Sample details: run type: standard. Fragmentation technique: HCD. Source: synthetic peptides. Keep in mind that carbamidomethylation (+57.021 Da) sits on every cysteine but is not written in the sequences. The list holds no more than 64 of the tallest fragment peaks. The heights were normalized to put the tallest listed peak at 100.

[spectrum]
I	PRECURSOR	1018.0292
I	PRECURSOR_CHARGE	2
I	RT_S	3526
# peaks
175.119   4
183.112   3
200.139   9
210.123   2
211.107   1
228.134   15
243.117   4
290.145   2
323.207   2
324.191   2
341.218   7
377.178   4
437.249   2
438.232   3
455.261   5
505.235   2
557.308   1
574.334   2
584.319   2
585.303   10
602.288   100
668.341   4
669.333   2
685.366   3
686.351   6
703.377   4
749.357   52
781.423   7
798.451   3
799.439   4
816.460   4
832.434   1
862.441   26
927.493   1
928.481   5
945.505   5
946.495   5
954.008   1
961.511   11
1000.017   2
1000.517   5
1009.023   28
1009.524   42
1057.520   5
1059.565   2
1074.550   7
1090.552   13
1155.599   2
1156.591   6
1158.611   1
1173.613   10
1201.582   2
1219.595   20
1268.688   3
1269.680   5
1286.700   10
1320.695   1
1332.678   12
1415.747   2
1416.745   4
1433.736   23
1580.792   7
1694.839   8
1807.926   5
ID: QVLNFTLEEVLFPQSDR
Probability: 0.99
Elemental formula: C92H143N23O29
Calculated mass: 2034.0422 Da
Mass error: +0.8 ppm
Neutral mass: 2034.044 Da
Order taken from the database: none
Peak labels: 175.119 is y1; 200.139 is a2; 210.123 is b2-H2O; 211.107 is b2-NH3; 228.134 is b2; 290.145 is y2; 323.207 is b3-H2O; 324.191 is b3-NH3; 341.218 is b3; 377.178 is y3; 437.249 is b4-H2O; 438.232 is b4-NH3; 455.261 is b4; 505.235 is y4; 584.319 is b5-H2O; 585.303 is b5-NH3; 602.288 is y5; 685.366 is b6-H2O; 686.351 is b6-NH3; 703.377 is b6; 749.357 is y6; 798.451 is b7-H2O; 799.439 is b7-NH3; 816.460 is b7; 862.441 is y7; 927.493 is b8-H2O; 928.481 is b8-NH3; 945.505 is b8; 954.008 is y16++; 961.511 is y8; 1009.023 is p-H2O++; 1009.524 is p-NH3++; 1057.520 is b9-NH3; 1074.550 is b9; 1090.552 is y9; 1155.599 is b10-H2O; 1156.591 is b10-NH3; 1173.613 is b10; 1201.582 is y10-H2O; 1219.595 is y10; 1268.688 is b11-H2O; 1269.680 is b11-NH3; 1286.700 is b11; 1332.678 is y11; 1415.747 is b12-H2O; 1416.745 is b12-NH3; 1433.736 is y12; 1580.792 is y13; 1694.839 is y14; 1807.926 is y15